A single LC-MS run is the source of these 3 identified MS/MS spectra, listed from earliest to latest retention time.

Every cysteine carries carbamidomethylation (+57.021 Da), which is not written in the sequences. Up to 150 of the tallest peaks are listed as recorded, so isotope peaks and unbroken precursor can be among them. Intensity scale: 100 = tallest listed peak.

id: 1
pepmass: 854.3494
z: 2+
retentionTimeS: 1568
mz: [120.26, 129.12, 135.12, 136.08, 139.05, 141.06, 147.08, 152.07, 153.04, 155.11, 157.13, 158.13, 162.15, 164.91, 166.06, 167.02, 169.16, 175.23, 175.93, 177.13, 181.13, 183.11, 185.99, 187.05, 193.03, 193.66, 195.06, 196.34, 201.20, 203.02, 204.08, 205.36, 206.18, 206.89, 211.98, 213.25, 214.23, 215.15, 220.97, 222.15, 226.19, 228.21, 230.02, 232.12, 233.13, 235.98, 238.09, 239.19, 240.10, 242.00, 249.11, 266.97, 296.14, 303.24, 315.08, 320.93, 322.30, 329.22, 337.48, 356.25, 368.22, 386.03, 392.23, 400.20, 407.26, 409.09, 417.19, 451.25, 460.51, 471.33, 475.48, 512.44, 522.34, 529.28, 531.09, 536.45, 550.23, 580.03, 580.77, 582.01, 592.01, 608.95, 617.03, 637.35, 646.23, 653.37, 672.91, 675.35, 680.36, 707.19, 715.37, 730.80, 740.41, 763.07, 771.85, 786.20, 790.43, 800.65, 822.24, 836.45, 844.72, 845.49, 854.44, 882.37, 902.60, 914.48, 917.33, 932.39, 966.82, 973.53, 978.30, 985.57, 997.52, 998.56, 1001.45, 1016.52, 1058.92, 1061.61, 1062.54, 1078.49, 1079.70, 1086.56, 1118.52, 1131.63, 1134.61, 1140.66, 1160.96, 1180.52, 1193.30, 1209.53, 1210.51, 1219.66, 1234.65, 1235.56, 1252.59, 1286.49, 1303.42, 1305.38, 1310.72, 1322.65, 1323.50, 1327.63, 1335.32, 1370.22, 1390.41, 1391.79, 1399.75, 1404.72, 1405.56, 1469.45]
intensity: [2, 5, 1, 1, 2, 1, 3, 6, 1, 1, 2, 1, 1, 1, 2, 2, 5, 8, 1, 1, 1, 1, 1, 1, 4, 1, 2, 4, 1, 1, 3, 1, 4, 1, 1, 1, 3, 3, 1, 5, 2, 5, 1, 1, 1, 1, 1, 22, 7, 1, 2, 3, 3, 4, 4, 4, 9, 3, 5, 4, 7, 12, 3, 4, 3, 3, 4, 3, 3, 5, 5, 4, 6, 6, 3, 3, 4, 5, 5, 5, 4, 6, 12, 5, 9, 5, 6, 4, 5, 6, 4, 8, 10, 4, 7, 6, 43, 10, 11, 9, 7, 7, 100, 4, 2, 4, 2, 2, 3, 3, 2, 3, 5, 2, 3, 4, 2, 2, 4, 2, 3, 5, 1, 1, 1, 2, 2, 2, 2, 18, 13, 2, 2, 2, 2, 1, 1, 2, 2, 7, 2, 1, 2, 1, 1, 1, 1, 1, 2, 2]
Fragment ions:
* 175.23 = y1+
* 653.37 = y5+
* 882.37 = y7+
* 997.52 = y8+
* 1209.53 = y10+
* 1322.65 = y11+
* 239.19 = b2+
* 157.13 = y1-H2O+
* 392.23 = y3-NH3+
* 368.22 = b3-H2O+
* 471.33 = a4+
* 845.49 = precursor-H2O++
* 998.56 = y8+ M+1
* 1210.51 = y10+ M+1
* 1323.50 = y11+ M+1
Likeliest peptide: THM[Oxidation]LPDDNDDEAYR (confidence 0.99)

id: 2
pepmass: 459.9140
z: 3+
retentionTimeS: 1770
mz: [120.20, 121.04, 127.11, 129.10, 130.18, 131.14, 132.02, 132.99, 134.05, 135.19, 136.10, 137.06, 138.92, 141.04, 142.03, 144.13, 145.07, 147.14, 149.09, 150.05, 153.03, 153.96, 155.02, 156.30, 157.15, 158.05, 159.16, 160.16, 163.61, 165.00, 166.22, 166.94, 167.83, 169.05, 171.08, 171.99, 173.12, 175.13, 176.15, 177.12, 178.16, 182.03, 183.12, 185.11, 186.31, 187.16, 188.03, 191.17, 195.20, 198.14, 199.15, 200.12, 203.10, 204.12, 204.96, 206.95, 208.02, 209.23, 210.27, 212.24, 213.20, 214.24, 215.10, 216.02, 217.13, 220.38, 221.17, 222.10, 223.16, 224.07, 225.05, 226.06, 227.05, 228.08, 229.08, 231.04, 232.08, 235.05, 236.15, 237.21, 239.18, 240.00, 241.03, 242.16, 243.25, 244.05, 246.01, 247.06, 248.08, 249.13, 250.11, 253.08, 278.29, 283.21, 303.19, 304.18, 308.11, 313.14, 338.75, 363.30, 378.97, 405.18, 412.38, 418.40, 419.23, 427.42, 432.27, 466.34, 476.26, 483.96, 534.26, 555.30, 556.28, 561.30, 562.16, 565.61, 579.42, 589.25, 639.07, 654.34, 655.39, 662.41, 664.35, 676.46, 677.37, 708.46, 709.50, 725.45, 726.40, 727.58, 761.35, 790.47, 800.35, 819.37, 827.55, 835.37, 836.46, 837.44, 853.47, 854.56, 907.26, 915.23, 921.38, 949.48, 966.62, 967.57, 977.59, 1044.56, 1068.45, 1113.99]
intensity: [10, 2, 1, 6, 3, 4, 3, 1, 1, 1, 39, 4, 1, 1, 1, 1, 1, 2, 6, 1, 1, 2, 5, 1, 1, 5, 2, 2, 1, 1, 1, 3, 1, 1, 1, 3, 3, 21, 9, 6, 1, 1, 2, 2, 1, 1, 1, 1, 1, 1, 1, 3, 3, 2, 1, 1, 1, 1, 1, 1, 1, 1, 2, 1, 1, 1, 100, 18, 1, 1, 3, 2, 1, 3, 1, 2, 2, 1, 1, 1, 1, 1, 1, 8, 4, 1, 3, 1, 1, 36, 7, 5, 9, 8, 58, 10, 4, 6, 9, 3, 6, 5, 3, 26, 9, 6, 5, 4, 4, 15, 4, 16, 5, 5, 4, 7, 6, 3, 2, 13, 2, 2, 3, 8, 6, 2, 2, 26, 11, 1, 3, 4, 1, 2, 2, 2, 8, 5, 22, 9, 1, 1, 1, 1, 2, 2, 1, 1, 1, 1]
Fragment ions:
* 175.13 = y1+
* 303.19 = y2+
* 555.30 = y4+
* 278.29 = y4++
* 654.34 = y5+
* 725.45 = y6+
* 853.47 = y7+
* 427.42 = y7++
* 966.62 = y8+
* 483.96 = y8++
* 249.13 = b2+
* 836.46 = y7-NH3+
* 221.17 = a2+
* 418.40 = y7-H2O++ or y3+
* 120.20 = Imm-F
* 136.10 = Imm-Y
* 655.39 = y5+ M+1
* 726.40 = y6+ M+1
* 837.44 = y7-NH3+ M+1
* 854.56 = y7+ M+1
Likeliest peptide: TFYLQAVHDKR (confidence 0.99)

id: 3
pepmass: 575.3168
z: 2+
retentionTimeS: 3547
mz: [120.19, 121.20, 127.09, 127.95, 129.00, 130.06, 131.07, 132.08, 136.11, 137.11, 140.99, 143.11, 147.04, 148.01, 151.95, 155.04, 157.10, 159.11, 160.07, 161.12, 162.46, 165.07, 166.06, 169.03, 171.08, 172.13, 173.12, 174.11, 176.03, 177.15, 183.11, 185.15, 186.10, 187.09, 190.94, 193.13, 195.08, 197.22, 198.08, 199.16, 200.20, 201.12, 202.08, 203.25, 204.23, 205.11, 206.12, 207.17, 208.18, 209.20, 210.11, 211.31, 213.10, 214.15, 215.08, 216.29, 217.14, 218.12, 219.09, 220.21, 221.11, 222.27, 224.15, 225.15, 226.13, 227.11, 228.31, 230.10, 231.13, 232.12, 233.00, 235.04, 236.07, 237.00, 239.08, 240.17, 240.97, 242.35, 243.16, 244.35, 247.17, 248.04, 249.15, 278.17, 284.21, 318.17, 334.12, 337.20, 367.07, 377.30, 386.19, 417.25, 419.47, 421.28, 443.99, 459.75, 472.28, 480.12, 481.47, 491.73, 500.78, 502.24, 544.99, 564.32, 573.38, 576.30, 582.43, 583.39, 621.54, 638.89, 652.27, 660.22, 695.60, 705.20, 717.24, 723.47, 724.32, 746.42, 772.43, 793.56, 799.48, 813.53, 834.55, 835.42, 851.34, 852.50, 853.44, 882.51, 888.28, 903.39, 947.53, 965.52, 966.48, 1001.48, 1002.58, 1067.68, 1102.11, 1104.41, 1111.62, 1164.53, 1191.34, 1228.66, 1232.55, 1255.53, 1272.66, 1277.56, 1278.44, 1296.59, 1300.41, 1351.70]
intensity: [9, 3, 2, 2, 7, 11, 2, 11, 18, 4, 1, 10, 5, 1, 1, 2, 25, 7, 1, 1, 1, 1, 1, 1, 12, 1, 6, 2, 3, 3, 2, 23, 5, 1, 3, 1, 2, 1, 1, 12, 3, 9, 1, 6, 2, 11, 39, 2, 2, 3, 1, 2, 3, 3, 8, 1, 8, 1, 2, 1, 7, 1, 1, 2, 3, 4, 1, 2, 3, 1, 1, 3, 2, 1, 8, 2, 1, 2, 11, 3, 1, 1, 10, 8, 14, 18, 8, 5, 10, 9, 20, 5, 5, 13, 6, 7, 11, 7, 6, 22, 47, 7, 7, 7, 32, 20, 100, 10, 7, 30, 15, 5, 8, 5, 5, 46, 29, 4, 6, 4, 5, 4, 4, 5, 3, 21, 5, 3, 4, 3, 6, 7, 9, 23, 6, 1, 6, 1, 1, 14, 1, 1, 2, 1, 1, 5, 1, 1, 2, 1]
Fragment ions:
* 723.47 = y7+
* 852.50 = y8+
* 965.52 = y9+
* 185.15 = b2+
* 834.55 = y8-H2O+
* 835.42 = y8-NH3+
* 799.48 = b8-H2O+
* 157.10 = a2+ or y1-H2O+
* 652.27 = y6+ or b7-H2O+
* 120.19 = Imm-F
* 853.44 = y8+ M+1
Likeliest peptide: ALLEATAFGTR (confidence 0.99)

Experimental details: This sample is of Mycolicibacterium smegmatis origin. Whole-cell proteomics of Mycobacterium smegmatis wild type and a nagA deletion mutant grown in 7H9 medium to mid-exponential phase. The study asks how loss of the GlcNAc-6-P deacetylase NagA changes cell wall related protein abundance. Cells grown in 7H9 to OD600 0.8, lysed by lysozyme, bead-beating and sonication; proteins run briefly on SDS-PAGE, in-gel trypsin digestion; nanoLC on Orbitrap Fusion, HCD, label-free. Experimental condition: material: whole cells; medium: Middlebrook 7H9; time: mid-exponential phase (OD600 0.8); genotype: nagA deletion mutant. Proteolysis was carried out with trypsin. Mass spectrometer used: Orbitrap Fusion. Low-resolution MS/MS; allow 0.5 m/z on fragment masses.